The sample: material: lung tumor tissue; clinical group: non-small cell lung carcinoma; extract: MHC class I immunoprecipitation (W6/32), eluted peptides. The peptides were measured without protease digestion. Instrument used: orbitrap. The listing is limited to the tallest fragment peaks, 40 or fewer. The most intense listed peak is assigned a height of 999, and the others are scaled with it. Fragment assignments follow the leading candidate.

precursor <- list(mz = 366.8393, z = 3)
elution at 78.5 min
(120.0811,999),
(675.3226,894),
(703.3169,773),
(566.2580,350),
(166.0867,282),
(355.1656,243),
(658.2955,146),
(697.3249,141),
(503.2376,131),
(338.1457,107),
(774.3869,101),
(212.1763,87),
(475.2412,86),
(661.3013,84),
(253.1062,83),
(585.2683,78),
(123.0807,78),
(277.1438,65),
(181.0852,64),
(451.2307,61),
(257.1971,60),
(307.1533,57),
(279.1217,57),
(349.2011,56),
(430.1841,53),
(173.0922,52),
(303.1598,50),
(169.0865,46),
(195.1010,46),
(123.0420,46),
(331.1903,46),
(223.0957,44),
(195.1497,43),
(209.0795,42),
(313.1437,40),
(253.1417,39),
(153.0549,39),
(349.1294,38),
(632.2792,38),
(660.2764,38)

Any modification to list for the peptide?
No modification to report.

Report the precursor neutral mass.
From (m/z − 1.00728) × 3 we get 1097.496 Da.

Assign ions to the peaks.
immonium F	120.08
y(1)	166.09
a(2)	173.09
b(3)	338.15
b(4)	451.23
int HLDH	503.24
b(5)	566.26
a(6)	675.32
b(6)	703.32

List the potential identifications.
AEHLDHVMF - secure

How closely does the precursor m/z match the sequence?
The m/z should be 366.8394 in theory, so the error is -0.3 ppm.

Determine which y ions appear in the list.
y1.

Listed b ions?
b3, b4, b5 and b6.